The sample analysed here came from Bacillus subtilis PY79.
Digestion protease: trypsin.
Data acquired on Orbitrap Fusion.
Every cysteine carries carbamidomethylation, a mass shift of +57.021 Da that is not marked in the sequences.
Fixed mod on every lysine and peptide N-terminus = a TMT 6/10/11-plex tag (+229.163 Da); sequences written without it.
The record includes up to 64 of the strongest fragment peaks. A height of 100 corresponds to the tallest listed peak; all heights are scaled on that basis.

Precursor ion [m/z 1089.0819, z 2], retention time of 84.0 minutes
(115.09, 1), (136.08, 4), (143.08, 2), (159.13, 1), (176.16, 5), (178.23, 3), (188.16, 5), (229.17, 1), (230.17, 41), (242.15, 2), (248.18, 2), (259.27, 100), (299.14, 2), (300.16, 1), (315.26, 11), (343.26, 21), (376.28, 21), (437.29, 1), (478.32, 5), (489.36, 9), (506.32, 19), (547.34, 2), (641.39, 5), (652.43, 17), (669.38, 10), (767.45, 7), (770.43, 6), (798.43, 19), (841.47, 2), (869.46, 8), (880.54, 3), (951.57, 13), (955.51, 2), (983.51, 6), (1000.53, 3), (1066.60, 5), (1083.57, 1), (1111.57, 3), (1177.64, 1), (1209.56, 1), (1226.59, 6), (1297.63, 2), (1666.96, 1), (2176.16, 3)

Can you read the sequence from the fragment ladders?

Precursor m/z 1089.0819, charge 2+, neutral mass 2176.149 Da.

y series, read from the C-terminus, beginning at water plus a proton (19.018):
y1 376.28: +357.26 = K(+229.16)
y2 489.36: +113.08 = L/I
y3 652.43: +163.07 = Y
y4 767.45: +115.02 = D
y5 880.54: +113.09 = L/I
y6 951.57: +71.03 = A
y7 1066.60: +115.03 = maybe D
Remaining mass between the last y ion and MH+: 1110.56 = a gap of unknown composition

From a start of one proton (1.007), the b ions read from the N-terminal end:
b1 343.26: +342.25 = L/I with the terminal +229.16
b2 506.32: +163.06 = Y
b3 669.38: +163.06 = Y
b4 798.43: +129.05 = E
b5 869.46: +71.03 = A
b6 983.51: +114.05 = N
b7 1111.57: +128.06 = Q
b8 1226.59: +115.02 = maybe D
b9 1297.63: +71.04 = A

Putting the steps together: LYYEANQ<115.02>ALDYLK. This is not a full sequence. Any L could be I.

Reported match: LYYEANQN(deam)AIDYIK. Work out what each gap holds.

N(deam) weighs 115.027, for the gap of 115.02.
Total: 2176.146 Da calculated, 2176.149 Da from the precursor.

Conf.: 0.99
Fragment ions: imm(Y) 136.08; intact tag 230.17; N(deam)AI internal 300.16; a1+ 315.26; b1+ 343.26; y1+ 376.28; a2+ 478.32; y2+ 489.36; b2+ 506.32; a3+ 641.39; y3+ 652.43; b3+ 669.38; y4+ 767.45; a4+ 770.43; b4+ 798.43; a5+ 841.47; b5+ 869.46; y5+ 880.54; y6+ 951.57; a6+ 955.51; b6+ 983.51; y7+ 1066.60; a7+ 1083.57; b7+ 1111.57; y8-NH3+ 1177.64; b8-NH3+ 1209.56; b8+ 1226.59; b9+ 1297.63